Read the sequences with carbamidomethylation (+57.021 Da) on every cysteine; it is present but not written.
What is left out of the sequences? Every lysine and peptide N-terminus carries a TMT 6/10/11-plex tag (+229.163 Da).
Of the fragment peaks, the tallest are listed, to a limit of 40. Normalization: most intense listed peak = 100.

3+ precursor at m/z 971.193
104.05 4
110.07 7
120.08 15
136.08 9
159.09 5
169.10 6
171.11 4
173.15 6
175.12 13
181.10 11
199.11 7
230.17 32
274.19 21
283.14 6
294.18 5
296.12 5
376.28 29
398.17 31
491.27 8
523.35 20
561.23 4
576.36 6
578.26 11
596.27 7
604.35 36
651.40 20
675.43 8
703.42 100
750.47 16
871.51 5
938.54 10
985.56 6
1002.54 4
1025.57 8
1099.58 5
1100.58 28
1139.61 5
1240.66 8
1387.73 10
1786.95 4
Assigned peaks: {"703.42": "b5", "604.35": "b4", "230.17": "tag ion", "398.17": "PAND internal", "376.28": "y1", "1100.58": "b9", "651.40": "y3", "523.35": "y2", "750.47": "y4", "120.08": "imm(F)", "181.10": "PT-H2O internal", "938.54": "y6", "1387.73": "y10", "1025.57": "y7", "491.27": "b3", "675.43": "a5", "1240.66": "y9", "199.11": "PT internal", "596.27": "PANDPT internal", "576.36": "a4", "283.14": "PAN internal", "985.56": "b8", "169.10": "PA internal", "871.51": "b7", "1139.61": "y8", "104.05": "imm(M)", "171.11": "PT-CO internal"}
Assignment: SSSLVPANDPTLLFTNSGMVQFK
ID confidence: almost certain, 99%
Next best: -
Modified residues: only the fixed ones
Chemical formula: C125[13C]8H213N29[15N]2O39S
Monoisotopic mass: 2910.5567 Da
Share of listed intensity explained: 82%
Protein: Alanine--tRNA ligase (alaS, Q0K823)
Protein positions: 24-46
Taxon: Cupriavidus necator
Stretches of unproven order: S1-S3, P6-A7, P10-L13, G18-M19

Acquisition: Source organism: Cupriavidus necator H16. Sample conditions: strain: H16; material: cells. Digest: trypsin. Spectra were acquired on Q Exactive. Fragments with a clear isotope pattern were recalculated as singly charged ions.